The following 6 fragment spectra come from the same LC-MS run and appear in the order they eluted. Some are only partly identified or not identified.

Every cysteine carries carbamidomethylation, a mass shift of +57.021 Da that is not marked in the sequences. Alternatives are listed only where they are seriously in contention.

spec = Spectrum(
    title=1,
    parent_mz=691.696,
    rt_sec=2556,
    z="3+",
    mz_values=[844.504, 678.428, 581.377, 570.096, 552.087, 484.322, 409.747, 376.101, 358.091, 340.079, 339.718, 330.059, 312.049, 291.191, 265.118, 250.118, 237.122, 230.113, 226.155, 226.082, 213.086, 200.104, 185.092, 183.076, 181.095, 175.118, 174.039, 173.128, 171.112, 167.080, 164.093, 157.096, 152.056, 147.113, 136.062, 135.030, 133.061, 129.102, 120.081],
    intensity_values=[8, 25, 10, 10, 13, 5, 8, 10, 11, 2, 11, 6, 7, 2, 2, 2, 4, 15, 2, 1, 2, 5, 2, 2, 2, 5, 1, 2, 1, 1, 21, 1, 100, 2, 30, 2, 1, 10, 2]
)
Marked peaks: y1 = 175.118, b2-NH3 = 183.076, b2 = 200.104, y5++ = 291.191, y6++ = 339.718, y4 = 484.322, y5 = 581.377, y6 = 678.428
ID: AQKPTGSVGSTVTT[+79.9663]PPPLVR (confidence 40%); alternatively AQKPTGSVGSTVT[+79.9663]TPPPLVR (confidence 20%); alternatively AQKPTGSVGST[+79.9663]VTTPPPLVR (confidence 10%); alternatively AQKPTGSVGS[+79.9663]TVTTPPPLVR (confidence 10%)

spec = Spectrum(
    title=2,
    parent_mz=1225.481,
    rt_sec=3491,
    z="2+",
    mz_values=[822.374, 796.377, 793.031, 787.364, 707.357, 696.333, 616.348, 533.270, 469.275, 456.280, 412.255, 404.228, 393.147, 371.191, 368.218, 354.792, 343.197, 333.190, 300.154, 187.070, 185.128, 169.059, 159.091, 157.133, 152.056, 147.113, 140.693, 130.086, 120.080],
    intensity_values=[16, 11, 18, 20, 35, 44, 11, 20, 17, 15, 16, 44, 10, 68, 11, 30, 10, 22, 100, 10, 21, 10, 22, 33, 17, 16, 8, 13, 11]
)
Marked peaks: y1-NH3 = 130.086, y1 = 147.113, a2 = 157.133, imm. W = 159.091, b2 = 185.128, internal-DA = 187.070, b3 = 300.154, y2 = 333.190, a4 = 343.197, b4 = 371.191, y3 = 404.228, y4 = 533.270, y5 = 696.333, b8-H3PO4 = 796.377
ID: ALDALNT[+79.9663]DDENDEEEYEAWK (confidence 90%)
Molecular formula: C100H145N24O46P | Monoisotopic mass: 2448.9482 Da | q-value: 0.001

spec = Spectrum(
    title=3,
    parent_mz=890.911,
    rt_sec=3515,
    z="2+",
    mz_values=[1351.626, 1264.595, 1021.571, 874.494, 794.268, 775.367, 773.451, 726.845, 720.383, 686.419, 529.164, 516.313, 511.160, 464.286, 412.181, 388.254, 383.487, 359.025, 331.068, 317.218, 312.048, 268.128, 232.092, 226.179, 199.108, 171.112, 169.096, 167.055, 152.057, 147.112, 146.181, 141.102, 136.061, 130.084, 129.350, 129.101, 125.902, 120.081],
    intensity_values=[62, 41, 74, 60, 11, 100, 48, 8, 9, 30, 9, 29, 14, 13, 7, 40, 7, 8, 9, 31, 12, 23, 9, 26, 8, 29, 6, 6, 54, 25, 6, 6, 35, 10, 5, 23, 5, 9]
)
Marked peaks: imm. F = 120.081, y1-H2O = 129.101, y1-NH3 = 130.084, y1 = 147.112, internal-GL = 171.112, internal-PT = 199.108, b3 = 232.092, y3 = 317.218, internal-SY[+79.9663] = 331.068, y4 = 388.254, b5-H2O = 412.181, y5 = 516.313, y7 = 686.419, y13++ = 726.845, y8 = 773.451, y14++ = 775.367, y9 = 874.494, y10 = 1021.571, y11 = 1264.595, y12 = 1351.626
ID: SGSPTSY[+79.9663]FTSGLQAGLK (confidence 98%)
Molecular formula: C75H118N19O29P | Monoisotopic mass: 1779.8080 Da | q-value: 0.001

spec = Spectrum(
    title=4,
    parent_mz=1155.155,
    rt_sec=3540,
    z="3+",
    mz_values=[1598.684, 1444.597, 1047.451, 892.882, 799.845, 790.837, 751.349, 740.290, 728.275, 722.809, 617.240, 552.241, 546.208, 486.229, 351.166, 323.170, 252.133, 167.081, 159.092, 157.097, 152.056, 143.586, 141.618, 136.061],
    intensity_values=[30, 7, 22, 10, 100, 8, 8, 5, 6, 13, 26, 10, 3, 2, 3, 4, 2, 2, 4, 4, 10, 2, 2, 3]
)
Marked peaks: imm. W = 159.092, b2-H3PO4 = 167.081, internal-PGP = 252.133, internal-PGPA = 323.170, y3 = 546.208, internal-PGPAND = 552.241, y4 = 617.240, y12++ = 722.809, y5-H2O = 728.275, b13++ = 740.290, y14-H2O++ = 790.837, y14++ = 799.845, y15++ = 892.882, y8 = 1047.451, y12 = 1444.597, y14 = 1598.684
ID: S[+79.9663]PTTSPIYHN[+0.9840]GQDLSWPGPANDSTLEAQY[+79.9663]R (confidence 85%)
Molecular formula: C144H213N39O57P2 | Monoisotopic mass: 3462.4443 Da

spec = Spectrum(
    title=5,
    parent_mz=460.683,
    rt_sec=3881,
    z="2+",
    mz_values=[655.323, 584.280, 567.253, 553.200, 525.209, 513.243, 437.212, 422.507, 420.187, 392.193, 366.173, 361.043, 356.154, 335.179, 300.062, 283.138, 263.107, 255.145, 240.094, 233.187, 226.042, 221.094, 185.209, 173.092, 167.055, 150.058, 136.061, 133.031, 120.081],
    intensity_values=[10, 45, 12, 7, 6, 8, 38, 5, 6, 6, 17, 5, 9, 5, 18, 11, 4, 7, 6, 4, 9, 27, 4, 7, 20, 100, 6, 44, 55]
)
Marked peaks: imm. F = 120.081, y1 = 150.058, b2 = 173.092, y2 = 221.094, b4-H3PO4 = 356.154, a5 = 525.209, b5 = 553.200
ID: ATS[+79.9663]NVFAM (confidence 95%); alternatively AT[+79.9663]SNVFAM (confidence 5%)
Molecular formula: C36H58N9O15PS | Monoisotopic mass: 919.3511 Da | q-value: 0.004

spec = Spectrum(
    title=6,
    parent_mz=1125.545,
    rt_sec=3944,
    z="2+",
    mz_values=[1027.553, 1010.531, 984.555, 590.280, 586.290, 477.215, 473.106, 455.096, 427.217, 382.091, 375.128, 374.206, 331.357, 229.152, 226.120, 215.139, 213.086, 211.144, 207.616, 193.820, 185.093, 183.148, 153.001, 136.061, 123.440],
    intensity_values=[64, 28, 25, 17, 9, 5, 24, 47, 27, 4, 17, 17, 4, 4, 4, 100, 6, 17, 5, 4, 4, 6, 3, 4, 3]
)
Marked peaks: y2 = 215.139, internal-PLY = 374.206, y4 = 427.217, internal-PLYPD = 586.290, y5 = 590.280, y9 = 984.555
ID: HGLTSGSAS[+79.9663]PPPPALPLYPDPV (confidence 50%)

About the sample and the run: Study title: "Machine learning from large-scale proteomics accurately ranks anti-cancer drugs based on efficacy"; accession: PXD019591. Species: Homo sapiens. Conditions of this sample: material: cancer cell line. Proteolysis was carried out with trypsin. Recorded on Q Exactive Plus.